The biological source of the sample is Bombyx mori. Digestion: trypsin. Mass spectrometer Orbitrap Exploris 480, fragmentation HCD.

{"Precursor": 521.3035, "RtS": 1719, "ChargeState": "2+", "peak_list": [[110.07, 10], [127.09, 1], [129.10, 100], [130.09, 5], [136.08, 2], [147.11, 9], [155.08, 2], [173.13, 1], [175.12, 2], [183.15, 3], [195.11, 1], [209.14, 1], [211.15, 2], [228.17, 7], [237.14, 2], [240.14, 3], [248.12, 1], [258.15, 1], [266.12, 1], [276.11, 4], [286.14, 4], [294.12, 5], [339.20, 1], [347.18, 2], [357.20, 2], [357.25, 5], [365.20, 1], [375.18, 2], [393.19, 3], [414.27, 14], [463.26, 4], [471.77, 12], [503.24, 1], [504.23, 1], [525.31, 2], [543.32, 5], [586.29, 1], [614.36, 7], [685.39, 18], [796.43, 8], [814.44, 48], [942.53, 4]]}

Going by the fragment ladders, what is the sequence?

Precursor m/z 521.3035 at 2+ works out to 1040.592 Da neutral mass.

y ladder, starting at 19.018 for water plus a proton, read from the C-terminus:
y1 147.11: +128.09 = K
y3 357.25: +210.14 = maybe L/I + P; order not shown
y4 414.27: +57.02 = G
y5 543.32: +129.05 = E
y6 614.36: +71.04 = A
y7 685.39: +71.03 = A
y8 814.44: +129.05 = E
y9 942.53: +128.09 = K
Subtract the last y ion from the whole peptide (MH+): 99.07 = V

Together the steps give VKEAAEG<gap 210.14>K, with each open stretch written as its mass.

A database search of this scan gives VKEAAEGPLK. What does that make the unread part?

- PL: calculated 210.137, observed 210.14
Calculated mass 1040.587 Da; observed 1040.592 Da.

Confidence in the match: near certain, 99%
Peaks accounted for: y1-H2O (129.10), y8 (814.44), y7 (685.39), y4 (414.27), y9^2 (471.77), y1 (147.11), y8-H2O (796.43), y6 (614.36), b2 (228.17), y5 (543.32), y1-NH3 (130.09), y3 (357.25), y9 (942.53), y9-NH3^2 (463.26), int. KE-H2O (240.14), b2-NH3 (211.15), y5-H2O (525.31), int. GP (155.08), int. KE (258.15), int. GP-CO (127.09)